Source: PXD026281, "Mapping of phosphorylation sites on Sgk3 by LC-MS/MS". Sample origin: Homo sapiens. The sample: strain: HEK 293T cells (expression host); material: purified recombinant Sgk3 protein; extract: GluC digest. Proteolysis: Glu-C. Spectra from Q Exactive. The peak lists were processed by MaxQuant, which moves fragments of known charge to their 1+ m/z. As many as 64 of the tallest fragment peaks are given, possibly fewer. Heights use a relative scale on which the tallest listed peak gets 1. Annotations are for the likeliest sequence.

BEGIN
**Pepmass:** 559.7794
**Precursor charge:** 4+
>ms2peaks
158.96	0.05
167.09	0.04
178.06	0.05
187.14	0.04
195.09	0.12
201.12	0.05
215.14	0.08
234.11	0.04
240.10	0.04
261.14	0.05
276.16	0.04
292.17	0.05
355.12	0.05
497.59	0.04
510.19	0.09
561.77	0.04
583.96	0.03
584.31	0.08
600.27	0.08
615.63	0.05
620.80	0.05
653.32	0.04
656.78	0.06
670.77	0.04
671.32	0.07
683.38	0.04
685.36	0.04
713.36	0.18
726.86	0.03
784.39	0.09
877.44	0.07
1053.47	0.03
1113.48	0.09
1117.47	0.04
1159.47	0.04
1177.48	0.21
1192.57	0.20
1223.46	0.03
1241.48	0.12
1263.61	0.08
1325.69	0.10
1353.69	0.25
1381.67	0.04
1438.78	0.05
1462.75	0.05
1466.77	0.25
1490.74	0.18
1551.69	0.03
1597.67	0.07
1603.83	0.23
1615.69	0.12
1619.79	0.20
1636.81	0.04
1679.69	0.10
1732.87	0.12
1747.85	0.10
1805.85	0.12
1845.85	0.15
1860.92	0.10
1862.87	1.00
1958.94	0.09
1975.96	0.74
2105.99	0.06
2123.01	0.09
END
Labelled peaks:
mz,ion
1975.96,b_19
1466.77,b_15
1353.69,b_14
1603.83,b_16
713.36,b_7
1732.87,b_17
1860.92,b_18
1325.69,a_14
1958.94,b_19-NH3
2123.01,y_20
510.19,HEQD internal
784.39,b_8
584.31,b_6
2105.99,y_20-NH3
1438.78,a_15
620.80,b_13²⁺
261.14,y_2
1381.67,y_12
685.36,a_7
726.86,y_13²⁺
Likeliest peptide: LGARGEEAAGGDRLIHEQDLE
Probability: 99%
Elemental formula: C92H150N30O35; Bonds covered: 12 of 20; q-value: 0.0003; Order not fixed by the main ion series: G2-E6, G10-R13, L20-E21